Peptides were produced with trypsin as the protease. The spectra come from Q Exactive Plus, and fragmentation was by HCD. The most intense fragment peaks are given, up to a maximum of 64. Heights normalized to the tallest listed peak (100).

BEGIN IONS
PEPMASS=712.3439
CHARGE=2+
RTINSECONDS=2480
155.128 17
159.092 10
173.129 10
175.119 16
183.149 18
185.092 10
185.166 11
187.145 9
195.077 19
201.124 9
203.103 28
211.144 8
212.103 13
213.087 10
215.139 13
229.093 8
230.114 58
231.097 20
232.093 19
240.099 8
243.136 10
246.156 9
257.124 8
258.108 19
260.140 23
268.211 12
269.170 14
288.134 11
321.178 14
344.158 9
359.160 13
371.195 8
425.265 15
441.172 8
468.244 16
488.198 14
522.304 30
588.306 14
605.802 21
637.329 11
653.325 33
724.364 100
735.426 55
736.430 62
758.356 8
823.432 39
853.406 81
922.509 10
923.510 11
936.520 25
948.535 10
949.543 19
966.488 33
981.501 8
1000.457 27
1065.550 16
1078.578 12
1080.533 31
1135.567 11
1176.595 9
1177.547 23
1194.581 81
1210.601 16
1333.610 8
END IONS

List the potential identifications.
TQNNLESDYLAR
Posterior probability: 99%

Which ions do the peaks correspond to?
175.119 y1 | 212.103 b2-H2O | 213.087 b2-NH3 | 230.114 b2 | 246.156 y2 | 344.158 b3 | 441.172 b4-NH3 | 522.304 y4 | 637.329 y5 | 724.364 y6 | 853.406 y7 | 966.488 y8 | 1080.533 y9 | 1177.547 y10-NH3 | 1194.581 y10

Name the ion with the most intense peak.
At m/z 724.364 the ion is y6, which denotes the last 6 residues (SDYLAR), charge 1+.

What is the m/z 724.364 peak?
That's y6 at m/z 724.364, in other words the last 6 residues (SDYLAR), charge 1+.

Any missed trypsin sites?
The peptide contains none.

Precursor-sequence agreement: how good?
We calculate m/z 712.3442, so the error is -0.5 ppm.